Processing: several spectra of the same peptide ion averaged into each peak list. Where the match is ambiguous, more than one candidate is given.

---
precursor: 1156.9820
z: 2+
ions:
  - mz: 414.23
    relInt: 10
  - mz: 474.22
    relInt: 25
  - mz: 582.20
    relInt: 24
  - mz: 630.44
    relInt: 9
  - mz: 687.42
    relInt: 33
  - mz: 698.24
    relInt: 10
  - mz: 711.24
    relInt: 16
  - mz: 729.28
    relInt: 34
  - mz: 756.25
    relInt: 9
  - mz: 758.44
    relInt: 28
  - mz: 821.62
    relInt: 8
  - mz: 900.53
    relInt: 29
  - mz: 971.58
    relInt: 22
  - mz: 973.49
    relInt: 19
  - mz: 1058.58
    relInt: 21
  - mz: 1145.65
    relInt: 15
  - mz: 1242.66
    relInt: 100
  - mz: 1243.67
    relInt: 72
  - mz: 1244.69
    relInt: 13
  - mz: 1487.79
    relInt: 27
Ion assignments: y6 at 474.22; y9 at 687.42; b6 at 698.24; b7-H3PO4 at 729.28; y10 at 758.44; y12 at 900.53; y13 at 971.58; b9-H3PO4 at 973.49; y14 at 1058.58; y15 at 1145.65; y16 at 1242.66; y16 M+1 at 1243.67
Top hit: GGDS(ph)WDEPFPSSAAAAAAAAGGGGR, probability 0.90
PTMs: phosphorylation on S4; Chemical formula: C94H138N29O38P; Calculated monoisotopic mass: 2311.9495 Da

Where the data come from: This one is from Zea mays. Fragmentation was done with HCD. MS2 resolution: low (0.5 m/z tolerance).